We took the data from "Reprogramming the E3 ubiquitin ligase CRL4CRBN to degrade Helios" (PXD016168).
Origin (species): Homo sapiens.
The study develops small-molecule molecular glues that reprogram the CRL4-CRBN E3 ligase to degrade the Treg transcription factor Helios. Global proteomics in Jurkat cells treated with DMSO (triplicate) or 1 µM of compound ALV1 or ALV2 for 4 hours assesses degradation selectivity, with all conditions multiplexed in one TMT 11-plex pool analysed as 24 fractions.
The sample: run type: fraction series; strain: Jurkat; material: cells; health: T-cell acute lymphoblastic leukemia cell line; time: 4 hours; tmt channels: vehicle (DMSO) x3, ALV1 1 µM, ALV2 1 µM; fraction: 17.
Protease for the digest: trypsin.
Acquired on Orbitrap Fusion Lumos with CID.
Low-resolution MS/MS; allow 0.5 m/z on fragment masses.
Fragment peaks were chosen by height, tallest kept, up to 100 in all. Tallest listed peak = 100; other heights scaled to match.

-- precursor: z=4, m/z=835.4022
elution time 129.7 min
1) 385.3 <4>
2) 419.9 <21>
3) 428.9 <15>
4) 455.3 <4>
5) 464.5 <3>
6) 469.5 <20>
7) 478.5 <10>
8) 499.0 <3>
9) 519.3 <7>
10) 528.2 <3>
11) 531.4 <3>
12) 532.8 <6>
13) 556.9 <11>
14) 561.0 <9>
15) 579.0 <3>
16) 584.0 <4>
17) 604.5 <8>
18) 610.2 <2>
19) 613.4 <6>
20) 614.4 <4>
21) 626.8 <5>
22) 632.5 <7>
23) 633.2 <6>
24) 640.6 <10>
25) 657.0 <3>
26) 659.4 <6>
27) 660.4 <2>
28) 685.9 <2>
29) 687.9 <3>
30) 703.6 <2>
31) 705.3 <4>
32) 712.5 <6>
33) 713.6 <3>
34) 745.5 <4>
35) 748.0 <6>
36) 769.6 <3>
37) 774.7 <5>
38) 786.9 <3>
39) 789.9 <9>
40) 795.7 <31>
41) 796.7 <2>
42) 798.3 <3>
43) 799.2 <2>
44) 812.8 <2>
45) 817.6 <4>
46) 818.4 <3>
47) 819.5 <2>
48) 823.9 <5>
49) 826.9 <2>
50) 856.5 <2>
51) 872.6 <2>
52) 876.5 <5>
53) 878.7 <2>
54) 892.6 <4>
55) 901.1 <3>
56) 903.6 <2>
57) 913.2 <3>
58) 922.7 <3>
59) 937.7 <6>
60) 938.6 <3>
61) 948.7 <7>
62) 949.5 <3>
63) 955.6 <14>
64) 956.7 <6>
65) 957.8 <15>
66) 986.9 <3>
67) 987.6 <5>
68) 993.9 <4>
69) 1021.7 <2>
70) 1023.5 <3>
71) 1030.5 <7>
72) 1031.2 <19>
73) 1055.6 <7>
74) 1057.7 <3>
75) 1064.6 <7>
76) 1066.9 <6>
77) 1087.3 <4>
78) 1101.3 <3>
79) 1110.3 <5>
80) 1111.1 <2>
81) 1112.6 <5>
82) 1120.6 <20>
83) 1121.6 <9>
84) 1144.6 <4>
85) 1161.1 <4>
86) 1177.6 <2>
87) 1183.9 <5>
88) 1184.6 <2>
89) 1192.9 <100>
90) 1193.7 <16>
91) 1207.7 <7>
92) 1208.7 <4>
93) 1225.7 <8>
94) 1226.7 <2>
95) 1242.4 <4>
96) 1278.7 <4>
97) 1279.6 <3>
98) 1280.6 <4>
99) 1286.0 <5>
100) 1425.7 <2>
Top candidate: (tmt)-TLSTHSVPNISGATC(cam)SAFASPFGC(cam)PYSHR
Estimated probability: 99%
Intensity explained: 50%; Protein: Protein ITPRID2 (ITPRID2, P28290); Location: 864-892; Organism: Homo sapiens; Precursor neutral mass: 3337.580 Da; Residues the ladder does not order: T1-S3, P8-I10, S11-A17, G23-C24, P25-R29
Labelled peaks:
1192.9: y22^2
795.7: y22^3
419.9: b6-H2O^2
1120.6: y9
469.5: b7-H2O^2
428.9: b6^2
957.8: b17^2
955.6: b7
640.6: b10^2
478.5: b7^2
1121.6: y9 M+1
561.0: y9^2
1207.7: y10
632.5: b4
956.7: b7 M+1
659.4: y5
876.5: y7
1278.7: y11
1208.7: y10 M+1
531.4: b3
769.6: b5
1023.5: y8
1279.6: y11 M+1
660.4: y5 M+1
1425.7: y12
856.5: b6